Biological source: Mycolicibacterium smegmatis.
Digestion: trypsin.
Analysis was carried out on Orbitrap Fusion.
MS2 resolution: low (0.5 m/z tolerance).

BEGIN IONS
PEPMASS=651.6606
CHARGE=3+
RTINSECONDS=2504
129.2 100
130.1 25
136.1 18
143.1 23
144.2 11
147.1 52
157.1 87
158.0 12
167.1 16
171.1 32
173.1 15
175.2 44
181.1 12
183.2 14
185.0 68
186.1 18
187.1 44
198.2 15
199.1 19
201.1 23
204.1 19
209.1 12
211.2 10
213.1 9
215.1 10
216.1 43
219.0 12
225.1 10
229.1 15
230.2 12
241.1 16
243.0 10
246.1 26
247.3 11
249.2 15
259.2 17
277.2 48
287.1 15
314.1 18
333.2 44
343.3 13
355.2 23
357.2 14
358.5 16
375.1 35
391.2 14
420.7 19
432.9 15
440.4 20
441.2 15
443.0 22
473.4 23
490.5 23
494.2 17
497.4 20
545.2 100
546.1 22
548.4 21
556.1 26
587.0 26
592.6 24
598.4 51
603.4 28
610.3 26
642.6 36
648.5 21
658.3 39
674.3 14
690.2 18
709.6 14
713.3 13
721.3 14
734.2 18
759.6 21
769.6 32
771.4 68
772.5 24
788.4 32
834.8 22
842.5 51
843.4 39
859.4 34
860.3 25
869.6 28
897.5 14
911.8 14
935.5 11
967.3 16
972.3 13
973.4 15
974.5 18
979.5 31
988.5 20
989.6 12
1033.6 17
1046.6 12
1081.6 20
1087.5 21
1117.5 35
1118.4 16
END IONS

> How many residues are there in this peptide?
Peptide length = 19 residues.

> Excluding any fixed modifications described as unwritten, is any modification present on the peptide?
No modifications to list.

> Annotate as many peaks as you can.
mz,ion
175.2,y1 +R
246.1,y2 +A
333.2,y3 +S
545.2,y5 +PD
658.3,y6 +L
771.4,y7 +L
842.5,y8 +A
979.5,y9 +H
490.5,y9++
769.6,y15++
869.6,y17++ +AE
216.1,b2 +SK
287.1,b3 +A
974.5,b10
157.1,y1-H2O
199.1,b2-NH3
259.2,a3
546.1,y5 iso1
772.5,y7 iso1

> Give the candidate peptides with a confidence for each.
1. SKAEAGDSDLHALLPDSAR (0.99)

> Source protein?
Propionyl-CoA carboxylase beta chain (MSMEG_4329, A0R0B6), residues 221 to 239.